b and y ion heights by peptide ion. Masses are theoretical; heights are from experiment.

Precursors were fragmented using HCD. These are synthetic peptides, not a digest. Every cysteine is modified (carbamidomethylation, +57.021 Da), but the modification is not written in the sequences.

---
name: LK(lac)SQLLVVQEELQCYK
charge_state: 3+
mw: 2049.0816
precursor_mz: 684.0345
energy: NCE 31
mz: [147.113, 201.123, 265.153, 310.176, 314.207, 321.695, 378.237, 401.239, 420.700, 427.771, 477.305, 529.298, 541.334, 642.382, 755.466, 854.535, 953.603, 1339.747]
intensity: [9999, 6747, 1349, 5224, 2639, 1936, 535, 3654, 882, 393, 607, 5117, 1003, 5214, 6562, 1590, 1041, 624]
annotation: ["y1", "b3(2+)", "b4(2+)", "y2", "b2", "b5(2+)", "b6(2+)", "b3", "y6(2+)", "b7(2+)", "b8(2+)", "b4", "b9(2+)", "b5", "b6", "b7", "b8", "b11"]

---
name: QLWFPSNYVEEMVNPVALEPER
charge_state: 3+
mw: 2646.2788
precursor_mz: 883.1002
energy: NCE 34
mz: [175.119, 242.150, 304.162, 401.214, 530.257, 714.378, 873.425, 1037.001, 1123.611, 1254.651, 1264.600]
intensity: [9999, 556, 4958, 595, 476, 694, 1016, 802, 1227, 3396, 1416]
annotation: ["y1", "b2", "y2", "y3", "y4", "y6", "b7", "y18(2+)", "y10", "y11", "b10"]

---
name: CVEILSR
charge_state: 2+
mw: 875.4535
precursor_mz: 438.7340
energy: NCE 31
mz: [175.119, 260.106, 262.151, 358.719, 375.235, 389.149, 488.319, 502.233, 617.362, 716.430]
intensity: [4250, 1952, 1433, 134, 9242, 1036, 2954, 248, 9999, 849]
annotation: ["y1", "b2", "y2", "y6(2+)", "y3", "b3", "y4", "b4", "y5", "y6"]

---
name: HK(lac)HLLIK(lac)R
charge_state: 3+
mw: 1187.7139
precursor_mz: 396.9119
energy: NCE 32
mz: [175.119, 238.124, 244.663, 294.666, 301.205, 338.182, 351.208, 357.747, 375.235, 426.277, 475.241, 488.319, 526.335, 588.325, 601.403, 701.409, 714.487, 851.546]
intensity: [2968, 3093, 232, 3344, 78, 2077, 1545, 288, 3889, 419, 4013, 9999, 1127, 2494, 7758, 503, 1418, 39]
annotation: ["y1", "b3(2+)", "y3(2+)", "b4(2+)", "y4(2+)", "b2", "b5(2+)", "y5(2+)", "y2", "y6(2+)", "b3", "y3", "y7(2+)", "b4", "y4", "b5", "y5", "y6"]